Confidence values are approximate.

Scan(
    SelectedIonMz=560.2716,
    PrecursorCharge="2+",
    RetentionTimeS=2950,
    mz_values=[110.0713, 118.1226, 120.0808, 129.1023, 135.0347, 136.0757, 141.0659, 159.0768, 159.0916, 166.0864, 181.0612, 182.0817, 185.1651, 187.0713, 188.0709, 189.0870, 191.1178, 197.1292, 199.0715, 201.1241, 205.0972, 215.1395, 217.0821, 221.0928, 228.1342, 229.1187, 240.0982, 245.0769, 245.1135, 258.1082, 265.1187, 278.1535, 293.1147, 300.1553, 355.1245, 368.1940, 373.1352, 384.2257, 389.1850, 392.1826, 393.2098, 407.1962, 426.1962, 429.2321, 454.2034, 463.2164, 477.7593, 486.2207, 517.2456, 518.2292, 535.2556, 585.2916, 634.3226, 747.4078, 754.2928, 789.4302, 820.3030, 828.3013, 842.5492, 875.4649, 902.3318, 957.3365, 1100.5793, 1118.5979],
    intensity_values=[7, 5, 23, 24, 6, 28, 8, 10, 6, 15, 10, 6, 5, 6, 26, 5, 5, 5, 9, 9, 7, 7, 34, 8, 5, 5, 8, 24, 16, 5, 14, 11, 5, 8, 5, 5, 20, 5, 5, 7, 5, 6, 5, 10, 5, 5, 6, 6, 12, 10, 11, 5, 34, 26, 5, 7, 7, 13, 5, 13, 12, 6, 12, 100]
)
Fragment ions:
278.1535 → y2
407.1962 → y3
535.2556 → y4
634.3226 → y5
747.4078 → y6
875.4649 → y7
245.0769 → b2
373.1352 → b3
486.2207 → b4
585.2916 → b5
389.1850 → y3-H2O
517.2456 → y4-H2O
518.2292 → y4-NH3
429.2321 → y7-H2O^2+
355.1245 → b3-H2O
217.0821 → a2
Interpretation: DEQLVQEKM
P(correct): 99%
Alternative assignments: -
Modified residues: none; Intensity explained: 31%; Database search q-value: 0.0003; Source protein: NFX1-type zinc finger-containing protein 1 (ZNFX1, Q9P2E3); Measured neutral mass: 1118.529 Da

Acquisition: Sample origin: Homo sapiens. Was there a digestion step? No, the peptides were measured without protease treatment. Source instrument: Orbitrap Ascend.